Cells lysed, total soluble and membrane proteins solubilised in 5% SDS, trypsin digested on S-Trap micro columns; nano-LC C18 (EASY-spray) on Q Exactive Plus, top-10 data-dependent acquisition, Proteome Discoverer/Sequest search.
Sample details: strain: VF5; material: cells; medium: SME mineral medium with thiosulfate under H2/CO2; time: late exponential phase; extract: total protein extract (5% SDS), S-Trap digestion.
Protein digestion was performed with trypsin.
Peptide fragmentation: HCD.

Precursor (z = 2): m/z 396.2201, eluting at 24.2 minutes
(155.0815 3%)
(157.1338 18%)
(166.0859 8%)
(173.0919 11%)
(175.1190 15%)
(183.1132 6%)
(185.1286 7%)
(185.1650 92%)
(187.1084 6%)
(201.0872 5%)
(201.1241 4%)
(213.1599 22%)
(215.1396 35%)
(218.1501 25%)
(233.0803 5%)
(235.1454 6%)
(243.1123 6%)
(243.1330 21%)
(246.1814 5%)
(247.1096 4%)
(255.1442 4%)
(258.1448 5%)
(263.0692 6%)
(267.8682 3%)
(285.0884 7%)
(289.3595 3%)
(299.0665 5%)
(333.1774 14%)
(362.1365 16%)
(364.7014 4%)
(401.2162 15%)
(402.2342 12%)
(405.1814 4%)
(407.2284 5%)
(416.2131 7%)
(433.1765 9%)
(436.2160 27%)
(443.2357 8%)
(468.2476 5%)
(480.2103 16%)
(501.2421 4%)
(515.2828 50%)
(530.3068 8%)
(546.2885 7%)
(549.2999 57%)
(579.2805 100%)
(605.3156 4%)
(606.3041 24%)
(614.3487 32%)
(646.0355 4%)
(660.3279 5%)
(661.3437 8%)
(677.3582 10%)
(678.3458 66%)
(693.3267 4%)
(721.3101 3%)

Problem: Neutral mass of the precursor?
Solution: First m/z − 1.00728, then × 2: 790.426 Da.

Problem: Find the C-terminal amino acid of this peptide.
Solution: Lysine [K].

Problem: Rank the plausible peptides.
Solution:
1. IVVM[+15.9949]DAK - 0.99

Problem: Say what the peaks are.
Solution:
ion	m/z
a2	185.1650
y2-NH3	201.1241
b2	213.1599
y2	218.1501
y3	333.1774
internal-VM[+15.9949]D	362.1365
y4-CH4SO	416.2131
internal-VM[+15.9949]DA	433.1765
y4	480.2103
y5-CH4SO	515.2828
y5	579.2805
y6-CH4SO	614.3487
y6	678.3458

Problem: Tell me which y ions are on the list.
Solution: y2, y3, y4, y5 and y6.

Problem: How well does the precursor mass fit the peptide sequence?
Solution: The calculated value is m/z 396.2202, and the resulting error is -0.3 ppm.